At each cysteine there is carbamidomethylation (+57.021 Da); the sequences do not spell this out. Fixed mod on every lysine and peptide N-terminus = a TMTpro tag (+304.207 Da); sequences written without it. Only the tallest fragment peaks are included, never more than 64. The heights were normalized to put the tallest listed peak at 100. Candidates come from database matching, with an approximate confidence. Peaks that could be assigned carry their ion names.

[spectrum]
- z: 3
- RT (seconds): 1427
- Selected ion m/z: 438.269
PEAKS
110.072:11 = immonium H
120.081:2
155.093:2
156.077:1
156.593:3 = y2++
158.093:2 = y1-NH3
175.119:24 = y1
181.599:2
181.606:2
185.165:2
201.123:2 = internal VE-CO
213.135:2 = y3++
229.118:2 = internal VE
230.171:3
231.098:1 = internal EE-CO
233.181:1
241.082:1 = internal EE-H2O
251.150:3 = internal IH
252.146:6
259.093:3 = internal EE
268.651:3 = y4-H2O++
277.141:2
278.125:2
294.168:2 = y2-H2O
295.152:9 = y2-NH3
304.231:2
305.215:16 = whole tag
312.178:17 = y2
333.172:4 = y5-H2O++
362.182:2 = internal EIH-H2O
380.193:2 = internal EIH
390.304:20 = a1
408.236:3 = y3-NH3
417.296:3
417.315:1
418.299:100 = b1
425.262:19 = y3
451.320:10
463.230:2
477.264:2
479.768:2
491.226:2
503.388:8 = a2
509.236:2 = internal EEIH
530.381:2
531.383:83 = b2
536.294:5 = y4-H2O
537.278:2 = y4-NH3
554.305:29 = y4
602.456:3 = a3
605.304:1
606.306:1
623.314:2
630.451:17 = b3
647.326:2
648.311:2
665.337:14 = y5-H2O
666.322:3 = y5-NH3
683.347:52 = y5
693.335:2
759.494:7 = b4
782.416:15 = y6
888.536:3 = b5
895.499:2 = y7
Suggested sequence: LLVEEIHR
Match probability: 99%
Runners-up: none close
Modified residues: only the fixed ones
Monoisotopic mass: 1311.7835 Da
Share of listed intensity explained: 89%
Bonds covered: 7 of 7
Protein: Costars family protein ABRACL (Abracl, Q4KML4)
Protein positions: 9-16
Species: Mus musculus
Precursor neutral mass: 1311.785 Da
Termini: one end was not made by the enzyme

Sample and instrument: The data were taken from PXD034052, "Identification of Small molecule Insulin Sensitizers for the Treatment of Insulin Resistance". Sample source (organism): Mus musculus. The sample: multiplex: pooled TMTpro-16plex channels of mixed experimental conditions. Digestion protease: trypsin. Instrument: Orbitrap Eclipse (fragmentation by HCD).